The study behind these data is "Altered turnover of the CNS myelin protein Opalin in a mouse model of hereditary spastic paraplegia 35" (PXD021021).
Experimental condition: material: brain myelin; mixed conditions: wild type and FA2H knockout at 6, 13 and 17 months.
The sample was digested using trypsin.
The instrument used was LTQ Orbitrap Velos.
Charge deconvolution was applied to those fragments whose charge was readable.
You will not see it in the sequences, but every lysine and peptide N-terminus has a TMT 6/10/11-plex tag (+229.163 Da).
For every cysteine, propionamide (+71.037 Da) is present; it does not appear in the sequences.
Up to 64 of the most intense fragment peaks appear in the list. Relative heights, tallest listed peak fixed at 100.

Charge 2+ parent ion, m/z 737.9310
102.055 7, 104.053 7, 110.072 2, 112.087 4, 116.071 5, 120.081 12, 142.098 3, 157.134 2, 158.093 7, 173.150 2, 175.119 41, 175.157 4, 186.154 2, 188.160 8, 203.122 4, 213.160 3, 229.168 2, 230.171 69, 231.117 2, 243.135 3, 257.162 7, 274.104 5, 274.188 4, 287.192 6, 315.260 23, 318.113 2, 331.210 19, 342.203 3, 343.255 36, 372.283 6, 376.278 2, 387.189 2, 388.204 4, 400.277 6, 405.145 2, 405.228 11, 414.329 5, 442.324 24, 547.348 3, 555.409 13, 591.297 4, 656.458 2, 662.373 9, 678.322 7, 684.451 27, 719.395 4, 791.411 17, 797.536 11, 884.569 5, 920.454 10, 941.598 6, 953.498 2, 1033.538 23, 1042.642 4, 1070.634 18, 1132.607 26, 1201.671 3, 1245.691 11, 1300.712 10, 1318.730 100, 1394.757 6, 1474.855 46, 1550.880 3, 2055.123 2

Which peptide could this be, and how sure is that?
LVLELSGEMVR (99%)

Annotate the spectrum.
102.055 imm. E; 104.053 imm. M; 112.087 imm. R-NH3; 158.093 y1-NH3; 175.119 y1; 203.122 int. MV-CO; 213.160 int. VL; 230.171 tag ion; 231.117 int. MV; 243.135 int. LE; 257.162 y2-NH3; 274.104 int. SGE; 274.188 y2; 315.260 a1; 318.113 int. GEM; 342.203 int. VLE; 343.255 b1; 387.189 int. ELSG; 388.204 y3-NH3; 405.145 int. SGEM; 405.228 y3; 414.329 a2; 442.324 b2; 555.409 b3; 591.297 y5; 656.458 a4; 678.322 y6; 684.451 b4; 791.411 y7; 797.536 b5; 884.569 b6; 920.454 y8; 941.598 b7; 1033.538 y9; 1042.642 a8; 1070.634 b8; 1132.607 y10; 1201.671 b9; 1474.855 p

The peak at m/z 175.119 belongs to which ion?
m/z 175.119, ion y1, the last residue (R), charge 1+.

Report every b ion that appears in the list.
b1, b2, b3, b4, b5, b6, b7, b8 and b9.